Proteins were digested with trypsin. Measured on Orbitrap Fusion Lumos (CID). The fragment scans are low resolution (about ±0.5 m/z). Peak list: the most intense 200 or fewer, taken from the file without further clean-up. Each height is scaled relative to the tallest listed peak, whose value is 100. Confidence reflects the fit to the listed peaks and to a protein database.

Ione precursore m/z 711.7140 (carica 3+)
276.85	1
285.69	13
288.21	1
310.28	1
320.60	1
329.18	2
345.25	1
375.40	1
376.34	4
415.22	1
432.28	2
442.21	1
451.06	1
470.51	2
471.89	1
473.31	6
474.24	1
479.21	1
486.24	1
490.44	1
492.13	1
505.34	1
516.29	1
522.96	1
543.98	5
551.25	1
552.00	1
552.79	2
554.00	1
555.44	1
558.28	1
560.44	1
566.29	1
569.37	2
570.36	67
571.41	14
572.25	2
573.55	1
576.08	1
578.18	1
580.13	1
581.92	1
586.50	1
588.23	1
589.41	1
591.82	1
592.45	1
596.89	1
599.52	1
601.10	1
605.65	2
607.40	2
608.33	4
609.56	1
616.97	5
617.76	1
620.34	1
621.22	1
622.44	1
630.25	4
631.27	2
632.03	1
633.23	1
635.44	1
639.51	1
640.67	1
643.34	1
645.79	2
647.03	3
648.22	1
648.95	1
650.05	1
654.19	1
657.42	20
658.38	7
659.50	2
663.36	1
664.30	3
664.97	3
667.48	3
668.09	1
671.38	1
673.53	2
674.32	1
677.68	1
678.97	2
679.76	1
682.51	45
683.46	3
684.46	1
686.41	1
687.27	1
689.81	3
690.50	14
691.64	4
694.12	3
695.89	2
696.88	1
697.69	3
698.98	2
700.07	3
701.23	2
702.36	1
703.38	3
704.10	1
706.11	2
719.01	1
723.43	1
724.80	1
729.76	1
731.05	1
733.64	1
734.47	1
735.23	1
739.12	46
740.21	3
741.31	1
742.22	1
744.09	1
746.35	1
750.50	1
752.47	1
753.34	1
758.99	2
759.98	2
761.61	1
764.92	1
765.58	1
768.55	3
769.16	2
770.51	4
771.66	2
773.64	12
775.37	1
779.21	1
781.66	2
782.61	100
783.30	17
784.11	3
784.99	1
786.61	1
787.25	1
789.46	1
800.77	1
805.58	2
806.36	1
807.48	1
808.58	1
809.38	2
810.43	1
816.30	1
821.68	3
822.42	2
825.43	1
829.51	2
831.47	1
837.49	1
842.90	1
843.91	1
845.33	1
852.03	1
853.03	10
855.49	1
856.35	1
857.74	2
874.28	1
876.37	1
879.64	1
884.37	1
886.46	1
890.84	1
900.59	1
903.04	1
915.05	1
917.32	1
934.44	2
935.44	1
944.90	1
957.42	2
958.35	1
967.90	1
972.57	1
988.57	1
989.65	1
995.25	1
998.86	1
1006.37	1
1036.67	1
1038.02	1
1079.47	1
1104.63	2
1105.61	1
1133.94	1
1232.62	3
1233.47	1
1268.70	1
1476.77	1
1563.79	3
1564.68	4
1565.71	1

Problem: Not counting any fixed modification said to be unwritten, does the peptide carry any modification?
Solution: Yes, specifically a TMT 6/10/11-plex tag on the N-terminus and a TMT 6/10/11-plex tag on K15.

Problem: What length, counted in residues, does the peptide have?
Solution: 15 residues.

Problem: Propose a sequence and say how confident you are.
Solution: [+229.1629]-DSPTPETFQMLSPPK[+229.1629]
Confidence: high, 99%

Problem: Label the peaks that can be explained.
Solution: 285.69 y3^2+ | 329.18 y4^2+ | 376.34 y1 | 473.31 y2 | 474.24 y2 isotope | 552.79 b8^2+ | 570.36 y3 | 571.41 y3 isotope | 616.97 b9^2+ | 630.25 b4 | 631.27 b4 isotope | 657.42 y4 | 658.38 y4 isotope | 682.51 b10^2+ | 739.12 b11^2+ | 770.51 y5 | 771.66 y5 isotope | 773.64 b12-H2O^2+ | 782.61 b12^2+ | 957.42 b7 | 958.35 b7 isotope | 1104.63 b8 | 1105.61 b8 isotope | 1232.62 b9 | 1233.47 b9 isotope | 1563.79 b12

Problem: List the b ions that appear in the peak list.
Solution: b4, b7, b8, b9, b10, b11 and b12.

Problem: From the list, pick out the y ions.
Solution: y1, y2, y3, y4 and y5.

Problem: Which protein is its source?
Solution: Isoform 2 of Procollagen-lysine,2-oxoglutarate 5-dioxygenase 2 (PLOD2, O00469-2), residues 507 to 521; it is shared, with other genes numbering 1.